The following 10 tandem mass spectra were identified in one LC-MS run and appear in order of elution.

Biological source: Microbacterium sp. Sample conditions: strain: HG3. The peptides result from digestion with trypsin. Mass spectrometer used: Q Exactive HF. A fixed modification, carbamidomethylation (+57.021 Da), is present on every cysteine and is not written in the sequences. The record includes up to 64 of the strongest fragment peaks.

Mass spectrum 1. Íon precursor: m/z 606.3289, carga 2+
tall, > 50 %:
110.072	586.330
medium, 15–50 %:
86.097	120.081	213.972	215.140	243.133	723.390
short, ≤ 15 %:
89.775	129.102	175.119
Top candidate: ELFVHPNTVR
Confidence in the match: 0.90
Formula: C55H86N16O15
Theoretical neutral mass: 1210.6459 Da
Matched intensity: 90%
Observed mass: 1210.643 Da
Residues whose order the peaks leave open: E1-L2, F3-H5, N7-V9
Annotation:
175.119  y_1+ +R
586.330  y_5+
243.133  b_2+ +EL
723.390  b_6+
215.140  a_2+
86.097  L/I immonium
110.072  H immonium
120.081  F immonium

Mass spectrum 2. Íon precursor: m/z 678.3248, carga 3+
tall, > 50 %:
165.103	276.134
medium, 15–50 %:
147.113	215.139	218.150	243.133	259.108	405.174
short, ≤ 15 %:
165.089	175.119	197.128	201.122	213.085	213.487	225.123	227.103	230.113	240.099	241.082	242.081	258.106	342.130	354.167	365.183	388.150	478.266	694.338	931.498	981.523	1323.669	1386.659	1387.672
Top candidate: FQELEPDENPRAELM(ox)AK
Confidence in the match: 0.99
Formula: C87H137N23O31S
Theoretical neutral mass: 2031.9572 Da
Matched intensity: 63%
Observed mass: 2031.953 Da
Residues whose order the peaks leave open: F1-Q2, L4-E5, P6-N9, P10-E13
Annotation:
147.113  y_1+ +K
218.150  y_2+ +A
365.183  y_3+ +M(ox)
478.266  y_4+ +L
931.498  y_8+
1386.659  y_12+
276.134  b_2+ +FQ
405.174  b_3+ +E
201.122  y_2-NH3+
259.108  b_2-NH3+
388.150  b_3-NH3+
213.085  int PD
215.139  int EL-CO
225.123  int EL-H2O
227.103  int EP
230.113  int QE-CO
243.133  int EL
258.106  int QE
342.130  int EPD
1387.672  y_12+ M+1

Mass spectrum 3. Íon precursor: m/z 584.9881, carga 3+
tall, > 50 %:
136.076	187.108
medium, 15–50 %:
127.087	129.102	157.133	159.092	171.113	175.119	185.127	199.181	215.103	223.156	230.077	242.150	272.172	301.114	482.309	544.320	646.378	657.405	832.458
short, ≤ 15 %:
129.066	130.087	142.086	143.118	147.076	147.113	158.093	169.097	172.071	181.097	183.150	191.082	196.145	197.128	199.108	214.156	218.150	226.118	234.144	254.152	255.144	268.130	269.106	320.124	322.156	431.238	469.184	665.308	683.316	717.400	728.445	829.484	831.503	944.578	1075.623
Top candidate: MHEALTLQTALLQQR
Confidence in the match: 0.99
Formula: C75H129N23O23S
Theoretical neutral mass: 1751.9352 Da
Matched intensity: 16%
Observed mass: 1751.942 Da
Residues whose order the peaks leave open: M1-H2, E3-A4, L5-T6, L7-Q8
Annotation:
175.119  y_1+ +R
431.238  y_3+ +QQ
544.320  y_4+ +L
657.405  y_5+ +L
728.445  y_6+ +A
829.484  y_7+ +T
269.106  b_2+ +MH
469.184  b_4+ +EA
683.316  b_6+ +LT
158.093  y_1-NH3+
665.308  b_6-H2O+

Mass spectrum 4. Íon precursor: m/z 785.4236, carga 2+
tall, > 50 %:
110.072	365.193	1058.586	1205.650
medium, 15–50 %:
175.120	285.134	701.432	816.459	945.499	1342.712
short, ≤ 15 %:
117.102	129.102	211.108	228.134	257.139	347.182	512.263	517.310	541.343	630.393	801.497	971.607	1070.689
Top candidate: VQHFIEDAISGVVR
Confidence in the match: 0.99
Formula: C70H112N20O21
Theoretical neutral mass: 1568.8311 Da
Matched intensity: 93%
Observed mass: 1568.833 Da
Residues whose order the peaks leave open: V1-Q2, S10-V13
Annotation:
175.120  y_1+ +R
517.310  y_5+
630.393  y_6+ +I
701.432  y_7+ +A
816.459  y_8+ +D
945.499  y_9+ +E
1058.586  y_10+ +I
1205.650  y_11+ +F
1342.712  y_12+ +H
228.134  b_2+ +VQ
365.193  b_3+ +H
512.263  b_4+ +F
211.108  b_2-NH3+
347.182  b_3-H2O+
257.139  int HF-CO
285.134  int HF
110.072  H immonium

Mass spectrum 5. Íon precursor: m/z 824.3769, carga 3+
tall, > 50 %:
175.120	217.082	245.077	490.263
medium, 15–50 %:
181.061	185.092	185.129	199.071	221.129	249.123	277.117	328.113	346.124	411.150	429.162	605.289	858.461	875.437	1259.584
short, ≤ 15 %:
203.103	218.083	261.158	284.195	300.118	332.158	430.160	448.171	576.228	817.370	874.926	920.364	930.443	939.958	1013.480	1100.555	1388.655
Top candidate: DETTFEPTTYAERLPDDLSDR
Confidence in the match: 0.90
Formula: C105H159N27O42
Theoretical neutral mass: 2470.1136 Da
Matched intensity: 71%
Observed mass: 2470.109 Da
Residues whose order the peaks leave open: D1-E2, T4-E6, P7-L14, P15-D16, L18-D20
Annotation:
175.120  y_1+ +R
490.263  y_4+ +LSD
605.289  y_5+ +D
817.370  y_7+ +PD
874.926  y_15++
245.077  b_2+ +DE
346.124  b_3+ +T
328.113  b_3-H2O+
429.162  b_4-H2O+
576.228  b_5-H2O+
217.082  a_2+
185.092  int TT-H2O
203.103  int TT
221.129  int TF-CO
249.123  int TF
277.117  int FE
218.083  a_2+ M+1

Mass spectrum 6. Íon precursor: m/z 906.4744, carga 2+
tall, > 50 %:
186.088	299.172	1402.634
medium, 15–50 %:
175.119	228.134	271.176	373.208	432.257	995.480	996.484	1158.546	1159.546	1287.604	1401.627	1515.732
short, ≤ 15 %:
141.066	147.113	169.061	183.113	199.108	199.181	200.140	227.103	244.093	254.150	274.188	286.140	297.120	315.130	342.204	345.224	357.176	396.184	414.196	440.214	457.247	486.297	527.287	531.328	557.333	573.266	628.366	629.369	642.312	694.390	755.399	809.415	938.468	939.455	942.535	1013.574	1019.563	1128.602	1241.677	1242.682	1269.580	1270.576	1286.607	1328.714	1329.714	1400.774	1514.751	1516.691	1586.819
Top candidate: GAVADASLDAAELAALPEK
Confidence in the match: 0.90
Formula: C78H130N20O29
Theoretical neutral mass: 1810.9313 Da
Matched intensity: 24%
Observed mass: 1810.934 Da
Residues whose order the peaks leave open: G1-V3, A6-L13, P17-E18
Annotation:
147.113  y_1+ +K
373.208  y_3+ +PE
486.297  y_4+ +L
557.333  y_5+ +A
628.366  y_6+ +A
228.134  b_3+ +GAV
299.172  b_4+ +A
414.196  b_5+ +D
396.184  b_5-H2O+
200.140  a_3+
271.176  a_4+
286.140  int VAD
357.176  int AVAD
Probably co-isolated: ANILDQYGEDYVSAVR (2+), giving y_1+ 175.119, b_2+ 186.088, y_2+ 274.188, y_3+ 345.224, y_4+ 432.257, y_5+ 531.328, y_6+ 694.390, y_7+ 809.415, y_9+ 995.480, y_10+ 1158.546, y_11+ 1286.607, y_12+ 1401.627

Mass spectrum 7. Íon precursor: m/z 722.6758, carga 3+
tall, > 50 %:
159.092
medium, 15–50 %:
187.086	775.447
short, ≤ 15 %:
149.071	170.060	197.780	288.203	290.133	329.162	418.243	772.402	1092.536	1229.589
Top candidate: AAWMTATGFHSDDPFLSGVR
Confidence in the match: 0.90
Formula: C97H140N26O29S
Theoretical neutral mass: 2165.0000 Da
Matched intensity: 72%
Observed mass: 2165.006 Da
Residues whose order the peaks leave open: A1-W3, M4-F9, S11-D13, P14-L16, S17-R20
Annotation:
418.243  y_4+
775.447  y_7+ +PFL
1092.536  y_10+ +SDD
1229.589  y_11+ +H
329.162  b_3+ +AAW
159.092  W immonium

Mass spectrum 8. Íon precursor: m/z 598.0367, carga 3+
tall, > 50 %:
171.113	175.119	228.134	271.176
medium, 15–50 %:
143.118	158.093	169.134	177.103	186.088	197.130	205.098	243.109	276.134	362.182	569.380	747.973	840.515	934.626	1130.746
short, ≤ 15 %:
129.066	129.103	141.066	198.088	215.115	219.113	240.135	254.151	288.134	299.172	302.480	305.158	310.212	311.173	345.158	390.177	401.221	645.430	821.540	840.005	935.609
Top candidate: IGGAGFAAPVLLRPLAIR
Confidence in the match: 0.90
Formula: C84H142N24O19
Theoretical neutral mass: 1791.0883 Da
Matched intensity: 81%
Observed mass: 1791.088 Da
Residues whose order the peaks leave open: G5-F6, A7-R13, P14-I17
Annotation:
175.119  y_1+ +R
569.380  y_5+
645.430  y_12++
840.005  y_17++
171.113  b_2+ +IG
228.134  b_3+ +G
299.172  b_4+ +A
158.093  y_1-NH3+
271.176  y_2-NH3+
821.540  y_7-NH3+
934.626  y_8-NH3+
1130.746  y_10-NH3+
143.118  a_2+
129.066  int GA
169.134  int PV-CO
177.103  int GF-CO
186.088  int GGA
197.130  int PV
205.098  int GF
219.113  int FA
240.135  int AAP
243.109  int GGAG
276.134  int AGF
310.212  int PVL

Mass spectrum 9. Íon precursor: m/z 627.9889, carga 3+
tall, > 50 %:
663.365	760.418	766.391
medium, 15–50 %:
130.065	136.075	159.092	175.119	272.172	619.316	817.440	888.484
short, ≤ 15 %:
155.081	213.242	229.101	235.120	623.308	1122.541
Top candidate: VDAPHVFPMAGPPMFLR
Confidence in the match: 0.90
Formula: C88H132N22O20S2
Theoretical neutral mass: 1880.9430 Da
Matched intensity: 79%
Observed mass: 1880.945 Da
Residues whose order the peaks leave open: V1-V6, P8-M9, P13-L16
Annotation:
175.119  y_1+ +R
663.365  y_5+
760.418  y_6+ +P
817.440  y_7+ +G
888.484  y_8+ +A
619.316  b_6+
766.391  b_7+ +F
1122.541  b_11+
155.081  int GP
229.101  int PM
235.120  int PH

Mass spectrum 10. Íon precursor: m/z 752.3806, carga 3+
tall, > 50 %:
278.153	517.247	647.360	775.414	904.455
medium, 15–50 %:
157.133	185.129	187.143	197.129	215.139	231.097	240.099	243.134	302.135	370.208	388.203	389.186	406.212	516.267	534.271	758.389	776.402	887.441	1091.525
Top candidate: LATEAFTLEDFLEQLQQMK
Confidence in the match: 0.90
Formula: C101H159N23O33S
Theoretical neutral mass: 2254.1191 Da
Matched intensity: 91%
Observed mass: 2254.120 Da
Residues whose order the peaks leave open: L1-A2, T3-D10, F11-L12, M18-K19
Annotation:
278.153  y_2+ +MK
406.212  y_3+ +Q
534.271  y_4+ +Q
647.360  y_5+ +L
775.414  y_6+ +Q
904.455  y_7+ +E
185.129  b_2+ +LA
1091.525  b_10+
388.203  y_3-H2O+
389.186  y_3-NH3+
517.247  y_4-NH3+
758.389  y_6-NH3+
157.133  a_2+
187.143  int TL-CO
197.129  int TL-H2O
215.139  int TL
231.097  int TE
243.134  int LE
302.135  int ATE
370.208  int QLQ